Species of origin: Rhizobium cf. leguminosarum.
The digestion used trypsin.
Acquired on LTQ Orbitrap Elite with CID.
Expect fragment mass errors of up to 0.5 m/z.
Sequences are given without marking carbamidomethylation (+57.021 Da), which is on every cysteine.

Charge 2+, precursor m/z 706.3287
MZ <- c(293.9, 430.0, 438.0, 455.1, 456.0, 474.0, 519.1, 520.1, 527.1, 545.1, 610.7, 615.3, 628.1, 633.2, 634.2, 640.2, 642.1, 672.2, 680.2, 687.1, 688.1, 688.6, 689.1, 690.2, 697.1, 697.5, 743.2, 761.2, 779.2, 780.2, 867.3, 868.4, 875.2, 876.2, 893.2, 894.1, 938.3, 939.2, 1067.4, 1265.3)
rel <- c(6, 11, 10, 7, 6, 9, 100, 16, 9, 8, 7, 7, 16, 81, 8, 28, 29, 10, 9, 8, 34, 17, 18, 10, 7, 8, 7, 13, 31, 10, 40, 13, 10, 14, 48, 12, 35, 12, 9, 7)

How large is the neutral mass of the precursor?
The value is 1410.643 Da, the product of (m/z − 1.00728) and 2.

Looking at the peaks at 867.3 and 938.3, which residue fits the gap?
With a residue mass of 71.0, alanine (A) matches the gap of 71.0.

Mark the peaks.
293.9 (y2) | 474.0 (b5) | 519.1 (y4) | 520.1 (y4 isotope) | 527.1 (b6-H2O) | 545.1 (b6) | 615.3 (y5-H2O) | 628.1 (y11^2) | 633.2 (y5) | 634.2 (y5 isotope) | 680.2 (a7) | 687.1 (y6-NH3) | 697.1 (p-H2O^2) | 761.2 (b8-H2O) | 779.2 (b8) | 780.2 (b8 isotope) | 867.3 (y7) | 868.4 (y7 isotope) | 875.2 (b9-H2O) | 876.2 (b9-NH3) | 893.2 (b9) | 894.1 (b9 isotope) | 938.3 (y8) | 939.2 (y8 isotope) | 1067.4 (y9) | 1265.3 (b12)

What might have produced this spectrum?
GVSTEAYANPQM(ox)K
How sure: 99%

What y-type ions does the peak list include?
y2, y4, y5, y7, y8, y9 and y11.

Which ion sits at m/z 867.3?
m/z 867.3 = y7; the last 7 residues (YANPQMK), charge 1+.

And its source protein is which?
Alpha-glucoside ABC transporter substrate-binding protein (A4U53_28900, A0A179BGK8, Rhizobium leguminosarum), residues 384 to 396 (not unique: other genes encoding it, 14).